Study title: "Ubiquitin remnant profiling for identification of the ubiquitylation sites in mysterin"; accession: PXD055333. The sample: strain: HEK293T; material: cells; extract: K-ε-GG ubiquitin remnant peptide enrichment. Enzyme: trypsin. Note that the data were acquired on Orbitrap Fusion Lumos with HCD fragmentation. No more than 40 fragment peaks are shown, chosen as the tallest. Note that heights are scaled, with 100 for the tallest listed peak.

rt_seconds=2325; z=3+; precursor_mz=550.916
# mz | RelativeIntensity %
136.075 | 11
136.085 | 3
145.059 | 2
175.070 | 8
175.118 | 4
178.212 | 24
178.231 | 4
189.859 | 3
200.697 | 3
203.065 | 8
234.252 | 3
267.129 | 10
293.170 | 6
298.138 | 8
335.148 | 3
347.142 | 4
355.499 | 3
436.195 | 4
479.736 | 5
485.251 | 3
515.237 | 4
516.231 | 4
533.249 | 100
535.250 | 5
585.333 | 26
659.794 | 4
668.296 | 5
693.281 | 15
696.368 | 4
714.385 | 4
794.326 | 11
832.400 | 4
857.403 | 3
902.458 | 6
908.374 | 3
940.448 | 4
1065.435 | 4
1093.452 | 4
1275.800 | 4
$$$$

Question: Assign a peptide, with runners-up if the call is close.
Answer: {"DSLK[GG]NANTC[Carbamidomethyl]PTC[Carbamidomethyl]R": "confident"}

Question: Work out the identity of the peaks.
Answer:
y4: 533.25
y5: 693.28
y6: 794.33
y4(2+): 267.13
b3-H2O: 298.14
a2: 175.07
b2: 203.07
y10(2+): 668.30
b8(2+): 479.74
y9: 1093.45
b8-H2O: 940.45
y1: 175.12
y5(2+): 347.14
y4-H2O: 515.24
y3: 436.20
y7: 908.37
y2: 335.15
b7: 857.40

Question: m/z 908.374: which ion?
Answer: The ion y7 accounts for m/z 908.374: the last 7 residues (NTCPTCR), charge 1+.

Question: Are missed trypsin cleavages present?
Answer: Zero.